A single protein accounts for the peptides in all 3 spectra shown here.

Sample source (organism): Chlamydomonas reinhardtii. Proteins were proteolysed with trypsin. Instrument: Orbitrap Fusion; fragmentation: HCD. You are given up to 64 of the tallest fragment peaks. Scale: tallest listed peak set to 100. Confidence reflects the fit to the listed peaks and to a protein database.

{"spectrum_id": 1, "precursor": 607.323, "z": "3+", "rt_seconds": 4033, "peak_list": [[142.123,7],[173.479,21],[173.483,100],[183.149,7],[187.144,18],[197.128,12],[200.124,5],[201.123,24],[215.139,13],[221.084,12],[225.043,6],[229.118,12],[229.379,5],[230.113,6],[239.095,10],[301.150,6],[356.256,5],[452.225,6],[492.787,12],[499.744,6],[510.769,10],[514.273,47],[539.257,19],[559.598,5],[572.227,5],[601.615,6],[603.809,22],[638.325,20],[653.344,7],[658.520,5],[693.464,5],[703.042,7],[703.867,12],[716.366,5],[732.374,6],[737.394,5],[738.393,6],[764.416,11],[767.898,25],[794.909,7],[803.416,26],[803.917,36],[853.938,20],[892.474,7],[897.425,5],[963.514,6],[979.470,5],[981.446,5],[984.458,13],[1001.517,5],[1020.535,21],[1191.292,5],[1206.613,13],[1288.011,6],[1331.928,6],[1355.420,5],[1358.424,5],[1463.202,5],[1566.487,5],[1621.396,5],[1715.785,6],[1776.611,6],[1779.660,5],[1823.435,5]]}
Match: ITAGATVWGAQHLPQNR
Certainty: secure
Peaks accounted for: a2 at 187.144, b2-H2O at 197.128, b2 at 215.139, internal TAG at 230.113, internal TAGA at 301.150, y9++ at 510.769, y4 at 514.273, y10++ at 603.809, y11++ at 653.344, y12++ at 703.867, y6 at 764.416, y14++ at 767.898, y15-NH3++ at 794.909, y15++ at 803.416, y15++ iso1 at 803.917, y16++ at 853.938, y7 at 892.474, y8 at 963.514, y9 at 1020.535, y10 at 1206.613
Further peaks fit a co-eluting peptide: DLSC(cam)VVSNYR [z=2] - b2 at 229.118, y3 at 452.225, y4 at 539.257, y5 at 638.325, y6 at 737.394, y7 at 897.425, y8 at 984.458

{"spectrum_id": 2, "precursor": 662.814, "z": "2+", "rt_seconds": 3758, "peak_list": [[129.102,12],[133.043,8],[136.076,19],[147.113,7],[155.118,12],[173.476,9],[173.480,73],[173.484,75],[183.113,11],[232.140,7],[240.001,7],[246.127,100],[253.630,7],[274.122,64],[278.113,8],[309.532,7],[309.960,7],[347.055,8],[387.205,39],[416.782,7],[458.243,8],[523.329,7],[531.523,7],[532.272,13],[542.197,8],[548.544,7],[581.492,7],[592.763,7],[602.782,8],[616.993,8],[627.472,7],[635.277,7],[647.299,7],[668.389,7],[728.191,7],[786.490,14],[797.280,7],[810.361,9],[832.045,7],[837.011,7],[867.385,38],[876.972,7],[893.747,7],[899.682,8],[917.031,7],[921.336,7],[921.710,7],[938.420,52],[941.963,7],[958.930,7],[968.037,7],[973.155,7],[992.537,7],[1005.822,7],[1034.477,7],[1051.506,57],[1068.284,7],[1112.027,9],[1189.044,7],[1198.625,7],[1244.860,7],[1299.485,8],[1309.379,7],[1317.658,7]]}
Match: C(cam)LLAGYDNGDVK
Certainty: secure
Peaks accounted for: y1-H2O at 129.102, a1 at 133.043, imm(Y) at 136.076, y1 at 147.113, a2 at 246.127, b2 at 274.122, b3 at 387.205, b4 at 458.243, y5 at 532.272, y6 at 647.299, y7 at 810.361, y8 at 867.385, y9 at 938.420, y10-NH3 at 1034.477, y10 at 1051.506

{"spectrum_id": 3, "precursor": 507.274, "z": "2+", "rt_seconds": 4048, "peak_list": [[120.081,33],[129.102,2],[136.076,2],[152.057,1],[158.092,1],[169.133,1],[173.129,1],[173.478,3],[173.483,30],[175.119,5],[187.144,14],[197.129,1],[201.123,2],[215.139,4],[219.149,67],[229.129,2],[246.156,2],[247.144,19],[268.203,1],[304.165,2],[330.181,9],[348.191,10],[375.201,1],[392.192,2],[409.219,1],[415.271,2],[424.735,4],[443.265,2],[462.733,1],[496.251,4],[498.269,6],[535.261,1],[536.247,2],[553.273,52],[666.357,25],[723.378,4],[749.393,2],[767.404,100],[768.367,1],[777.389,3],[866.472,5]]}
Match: FVTLGSYAR
Certainty: secure
Peaks accounted for: imm(F) at 120.081, imm(Y) at 136.076, y1-NH3 at 158.092, internal VT-CO at 173.129, y1 at 175.119, internal TL-CO at 187.144, internal TL-H2O at 197.129, internal VT at 201.123, internal TL at 215.139, a2 at 219.149, y2 at 246.156, b2 at 247.144, b3-H2O at 330.181, b3 at 348.191, y7-H2O++ at 375.201, y3-NH3 at 392.192, y3 at 409.219, y8-H2O++ at 424.735, b4-H2O at 443.265, y4 at 496.251, precursor-H2O++ at 498.269, y5-H2O at 535.261, y5-NH3 at 536.247, y5 at 553.273, y6 at 666.357, y7-H2O at 749.393, y7 at 767.404, y8 at 866.472

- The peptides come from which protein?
  Dynein axonemal assembly factor 10 (dnaaf10, A8J3F6).

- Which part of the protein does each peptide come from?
  FVTLGSYAR (33-41), CLLAGYDNGDVK (182-193), ITAGATVWGAQHLPQNR (257-273).

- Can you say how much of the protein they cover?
  The peptides cover 38 of the 358 residues, i.e. 11%.